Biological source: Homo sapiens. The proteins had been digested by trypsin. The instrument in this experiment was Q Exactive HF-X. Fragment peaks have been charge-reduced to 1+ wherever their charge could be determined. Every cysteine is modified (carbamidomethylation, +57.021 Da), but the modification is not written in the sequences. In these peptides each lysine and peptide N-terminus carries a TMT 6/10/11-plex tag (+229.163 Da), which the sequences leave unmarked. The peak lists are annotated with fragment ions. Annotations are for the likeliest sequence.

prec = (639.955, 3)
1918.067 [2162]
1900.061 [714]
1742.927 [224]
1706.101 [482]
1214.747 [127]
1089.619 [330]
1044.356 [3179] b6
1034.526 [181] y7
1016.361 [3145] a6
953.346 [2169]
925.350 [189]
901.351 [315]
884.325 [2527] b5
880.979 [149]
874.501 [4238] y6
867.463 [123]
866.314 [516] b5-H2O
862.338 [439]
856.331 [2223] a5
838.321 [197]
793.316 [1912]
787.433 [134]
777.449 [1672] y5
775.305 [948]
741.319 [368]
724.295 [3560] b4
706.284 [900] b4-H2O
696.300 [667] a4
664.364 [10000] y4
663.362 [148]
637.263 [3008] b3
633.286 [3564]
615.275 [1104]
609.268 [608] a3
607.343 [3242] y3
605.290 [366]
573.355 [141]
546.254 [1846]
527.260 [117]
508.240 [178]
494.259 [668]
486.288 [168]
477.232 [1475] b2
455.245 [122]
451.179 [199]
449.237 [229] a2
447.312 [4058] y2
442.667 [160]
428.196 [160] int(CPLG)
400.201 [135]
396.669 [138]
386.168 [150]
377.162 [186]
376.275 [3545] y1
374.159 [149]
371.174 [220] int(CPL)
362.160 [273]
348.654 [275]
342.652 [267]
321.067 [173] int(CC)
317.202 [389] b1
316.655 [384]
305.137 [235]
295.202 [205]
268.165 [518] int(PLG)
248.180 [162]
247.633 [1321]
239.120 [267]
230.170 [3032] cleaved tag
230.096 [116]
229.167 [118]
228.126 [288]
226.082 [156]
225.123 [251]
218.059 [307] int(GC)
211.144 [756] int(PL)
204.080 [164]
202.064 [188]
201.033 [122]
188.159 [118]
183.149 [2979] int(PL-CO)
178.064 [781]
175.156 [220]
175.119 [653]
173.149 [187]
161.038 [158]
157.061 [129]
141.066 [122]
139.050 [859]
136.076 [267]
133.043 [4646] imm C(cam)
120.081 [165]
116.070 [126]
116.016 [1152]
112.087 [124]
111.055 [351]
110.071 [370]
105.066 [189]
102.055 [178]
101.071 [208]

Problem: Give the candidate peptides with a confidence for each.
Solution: SCCSCCPLGCAK 99%

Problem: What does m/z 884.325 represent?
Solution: It is b5 at m/z 884.325: the first 5 residues (SCCSC), charge 1+.

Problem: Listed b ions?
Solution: b1, b2, b3, b4, b5 and b6.

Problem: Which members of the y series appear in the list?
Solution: y1, y2, y3, y4, y5, y6 and y7.